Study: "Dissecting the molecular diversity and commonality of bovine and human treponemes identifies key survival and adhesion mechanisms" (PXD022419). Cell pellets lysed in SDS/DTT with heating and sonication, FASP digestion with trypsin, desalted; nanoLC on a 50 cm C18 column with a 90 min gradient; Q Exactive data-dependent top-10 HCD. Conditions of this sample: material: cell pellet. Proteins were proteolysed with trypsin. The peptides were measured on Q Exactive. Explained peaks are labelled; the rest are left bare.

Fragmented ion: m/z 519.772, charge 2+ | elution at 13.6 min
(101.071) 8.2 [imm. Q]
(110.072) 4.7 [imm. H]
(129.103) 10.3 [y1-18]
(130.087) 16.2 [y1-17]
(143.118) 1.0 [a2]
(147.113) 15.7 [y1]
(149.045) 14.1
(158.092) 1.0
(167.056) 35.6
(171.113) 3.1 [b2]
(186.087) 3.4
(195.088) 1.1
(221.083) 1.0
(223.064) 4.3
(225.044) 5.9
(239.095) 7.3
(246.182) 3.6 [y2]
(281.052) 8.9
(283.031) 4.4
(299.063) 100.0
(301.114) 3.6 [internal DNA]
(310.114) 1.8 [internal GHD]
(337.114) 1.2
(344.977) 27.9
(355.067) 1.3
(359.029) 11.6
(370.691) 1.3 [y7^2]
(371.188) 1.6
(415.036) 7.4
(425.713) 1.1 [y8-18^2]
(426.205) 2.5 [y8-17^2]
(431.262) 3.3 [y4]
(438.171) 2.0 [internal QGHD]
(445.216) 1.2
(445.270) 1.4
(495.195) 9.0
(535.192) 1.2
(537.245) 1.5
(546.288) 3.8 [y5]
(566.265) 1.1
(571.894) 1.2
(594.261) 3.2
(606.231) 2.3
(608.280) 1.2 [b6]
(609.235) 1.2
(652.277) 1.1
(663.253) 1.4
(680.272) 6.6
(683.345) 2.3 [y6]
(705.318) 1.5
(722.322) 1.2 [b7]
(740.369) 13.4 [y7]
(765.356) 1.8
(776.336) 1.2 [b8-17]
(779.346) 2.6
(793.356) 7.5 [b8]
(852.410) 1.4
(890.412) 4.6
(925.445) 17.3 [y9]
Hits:
1. IGQGHDNAVK [confident, 99%]
Molecular formula: C43H71N15O15 | Monoisotopic mass: 1037.5254 Da | Backbone bonds with an ion: 9 of 9 | Measured neutral mass: 1037.529 Da | Residues the ladder does not order: none